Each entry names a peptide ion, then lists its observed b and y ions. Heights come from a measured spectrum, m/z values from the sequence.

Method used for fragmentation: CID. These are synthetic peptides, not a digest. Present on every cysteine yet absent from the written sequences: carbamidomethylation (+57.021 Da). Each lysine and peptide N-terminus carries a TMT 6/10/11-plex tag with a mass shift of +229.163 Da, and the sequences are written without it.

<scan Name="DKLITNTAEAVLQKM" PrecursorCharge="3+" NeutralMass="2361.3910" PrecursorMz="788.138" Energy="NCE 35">
<data>
  <Peak mz="1444.841" intensity="10" annotation="b9"/>
  <Peak mz="1434.782" intensity="10" annotation="y11"/>
  <Peak mz="1333.735" intensity="10" annotation="y10"/>
  <Peak mz="1315.799" intensity="10" annotation="b8"/>
  <Peak mz="1219.692" intensity="10" annotation="y9"/>
  <Peak mz="1143.714" intensity="10" annotation="b6"/>
  <Peak mz="1118.644" intensity="50" annotation="y8"/>
  <Peak mz="1047.607" intensity="90" annotation="y7"/>
  <Peak mz="1029.671" intensity="30" annotation="b5"/>
  <Peak mz="1009.608" intensity="40" annotation="y14^2+"/>
  <Peak mz="928.623" intensity="200" annotation="b4"/>
  <Peak mz="918.564" intensity="130" annotation="y6"/>
  <Peak mz="864.519" intensity="320" annotation="b12^2+"/>
  <Peak mz="847.527" intensity="160" annotation="y5"/>
  <Peak mz="830.979" intensity="10" annotation="y13^2+"/>
  <Peak mz="815.539" intensity="10" annotation="b3"/>
  <Peak mz="807.977" intensity="669" annotation="b11^2+"/>
  <Peak mz="758.443" intensity="999" annotation="b10^2+"/>
  <Peak mz="748.459" intensity="390" annotation="y4"/>
  <Peak mz="722.924" intensity="629" annotation="b9^2+"/>
  <Peak mz="658.403" intensity="230" annotation="b8^2+"/>
  <Peak mz="635.375" intensity="260" annotation="y3"/>
  <Peak mz="622.884" intensity="170" annotation="b7^2+"/>
  <Peak mz="572.361" intensity="70" annotation="b6^2+"/>
  <Peak mz="515.339" intensity="40" annotation="b5^2+"/>
  <Peak mz="507.316" intensity="170" annotation="y2"/>
  <Peak mz="464.815" intensity="60" annotation="b4^2+"/>
  <Peak mz="408.273" intensity="30" annotation="b3^2+"/>
  <Peak mz="345.197" intensity="30" annotation="b1"/>
</data>
</scan>

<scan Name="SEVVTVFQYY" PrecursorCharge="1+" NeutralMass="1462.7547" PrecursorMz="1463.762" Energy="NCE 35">
<data>
  <Peak mz="1282.688" intensity="450" annotation="b9"/>
  <Peak mz="1119.625" intensity="779" annotation="b8"/>
  <Peak mz="991.566" intensity="659" annotation="b7"/>
  <Peak mz="844.498" intensity="999" annotation="b6"/>
  <Peak mz="745.429" intensity="709" annotation="b5"/>
  <Peak mz="644.382" intensity="719" annotation="b4"/>
  <Peak mz="545.313" intensity="480" annotation="b3"/>
  <Peak mz="446.245" intensity="320" annotation="b2"/>
</data>
</scan>

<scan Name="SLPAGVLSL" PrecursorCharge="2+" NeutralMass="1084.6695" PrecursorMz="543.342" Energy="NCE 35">
<data>
  <Peak mz="867.550" intensity="372" annotation="b7"/>
  <Peak mz="769.482" intensity="13" annotation="y8"/>
  <Peak mz="754.466" intensity="999" annotation="b6"/>
  <Peak mz="656.398" intensity="128" annotation="y7"/>
  <Peak mz="655.398" intensity="38" annotation="b5"/>
  <Peak mz="598.376" intensity="38" annotation="b4"/>
  <Peak mz="527.339" intensity="26" annotation="b3"/>
  <Peak mz="488.308" intensity="38" annotation="y5"/>
  <Peak mz="431.286" intensity="26" annotation="y4"/>
  <Peak mz="430.286" intensity="218" annotation="b2"/>
  <Peak mz="332.218" intensity="436" annotation="y3"/>
  <Peak mz="317.202" intensity="13" annotation="b1"/>
  <Peak mz="219.134" intensity="179" annotation="y2"/>
</data>
</scan>

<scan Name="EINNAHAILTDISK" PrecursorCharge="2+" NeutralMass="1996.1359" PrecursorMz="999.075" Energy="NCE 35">
<data>
  <Peak mz="1638.938" intensity="90" annotation="y13"/>
  <Peak mz="1621.875" intensity="60" annotation="b13"/>
  <Peak mz="1534.843" intensity="100" annotation="b12"/>
  <Peak mz="1525.854" intensity="130" annotation="y12"/>
  <Peak mz="1421.759" intensity="579" annotation="b11"/>
  <Peak mz="1411.811" intensity="120" annotation="y11"/>
  <Peak mz="1306.732" intensity="40" annotation="b10"/>
  <Peak mz="1297.768" intensity="210" annotation="y10"/>
  <Peak mz="1226.731" intensity="539" annotation="y9"/>
  <Peak mz="1205.684" intensity="280" annotation="b9"/>
  <Peak mz="1092.600" intensity="569" annotation="b8"/>
  <Peak mz="1089.672" intensity="639" annotation="y8"/>
  <Peak mz="1018.635" intensity="509" annotation="y7"/>
  <Peak mz="979.516" intensity="579" annotation="b7"/>
  <Peak mz="908.479" intensity="619" annotation="b6"/>
  <Peak mz="905.551" intensity="809" annotation="y6"/>
  <Peak mz="819.972" intensity="130" annotation="y13^2+"/>
  <Peak mz="811.441" intensity="30" annotation="b13^2+"/>
  <Peak mz="792.466" intensity="470" annotation="y5"/>
  <Peak mz="771.420" intensity="569" annotation="b5"/>
  <Peak mz="767.925" intensity="10" annotation="b12^2+"/>
  <Peak mz="763.430" intensity="30" annotation="y12^2+"/>
  <Peak mz="711.383" intensity="70" annotation="b11^2+"/>
  <Peak mz="700.383" intensity="380" annotation="b4"/>
  <Peak mz="691.419" intensity="240" annotation="y4"/>
  <Peak mz="603.346" intensity="60" annotation="b9^2+"/>
  <Peak mz="586.340" intensity="190" annotation="b3"/>
  <Peak mz="576.392" intensity="999" annotation="y3"/>
  <Peak mz="546.804" intensity="40" annotation="b8^2+"/>
  <Peak mz="490.262" intensity="60" annotation="b7^2+"/>
  <Peak mz="472.297" intensity="120" annotation="b2"/>
  <Peak mz="463.308" intensity="290" annotation="y2"/>
  <Peak mz="376.276" intensity="210" annotation="y1"/>
  <Peak mz="359.213" intensity="140" annotation="b1"/>
</data>
</scan>